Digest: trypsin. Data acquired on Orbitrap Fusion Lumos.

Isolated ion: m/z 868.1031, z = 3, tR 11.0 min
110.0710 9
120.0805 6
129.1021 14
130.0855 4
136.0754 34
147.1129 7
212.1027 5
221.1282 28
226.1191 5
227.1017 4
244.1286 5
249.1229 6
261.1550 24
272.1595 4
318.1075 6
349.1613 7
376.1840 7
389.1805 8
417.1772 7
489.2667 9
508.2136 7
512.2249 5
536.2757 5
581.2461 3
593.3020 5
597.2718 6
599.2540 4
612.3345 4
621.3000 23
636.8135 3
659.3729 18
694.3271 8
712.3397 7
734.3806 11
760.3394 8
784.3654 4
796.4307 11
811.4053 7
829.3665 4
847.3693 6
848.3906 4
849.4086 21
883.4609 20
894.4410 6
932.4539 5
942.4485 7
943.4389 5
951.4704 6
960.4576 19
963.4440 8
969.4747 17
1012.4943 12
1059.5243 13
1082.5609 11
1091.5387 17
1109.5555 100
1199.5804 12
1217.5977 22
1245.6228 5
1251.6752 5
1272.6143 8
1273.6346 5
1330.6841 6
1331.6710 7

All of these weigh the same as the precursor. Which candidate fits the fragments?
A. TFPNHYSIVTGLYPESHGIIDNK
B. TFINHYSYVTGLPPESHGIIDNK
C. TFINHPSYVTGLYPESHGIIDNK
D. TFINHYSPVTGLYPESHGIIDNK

A, sequence TFPNHYSIVTGLYPESHGIIDNK. Matching b and y ions: 19 for A, 10 for B, 16 for C and 16 for D.

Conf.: 99%
What each peak is:
- 1109.5555: y10
- 136.0754: imm(Y)
- 221.1282: a2
- 261.1550: y2
- 621.3000: int PESHGI
- 1217.5977: b11
- 883.4609: y8
- 960.4576: b8
- 659.3729: y6
- 1091.5387: y10-18
- 129.1021: y1-18
- 1059.5243: b9
- 1199.5804: b11-18
- 1012.4943: y9
- 796.4307: y7
- 489.2667: y4
- 110.0710: imm(H)
- 760.3394: b6
- 1272.6143: y11
- 508.2136: int PESHG
- 147.1129: y1
- 376.1840: y3
- 942.4485: b8-18
- 712.3397: int PNHYSI
- 349.1613: int PNH
- 597.2718: b5
- 249.1229: b2
- 1330.6841: b12
- 120.0805: imm(F)
- 847.3693: b7
- 512.2249: int PNHY
- 244.1286: y2-17
- 943.4389: b8-17
- 212.1027: int PN
- 829.3665: b7-18
- 227.1017: int PE
- 599.2540: int PNHYS
- 272.1595: int TGL
- 130.0855: y1-17
- 636.8135: y11(2+)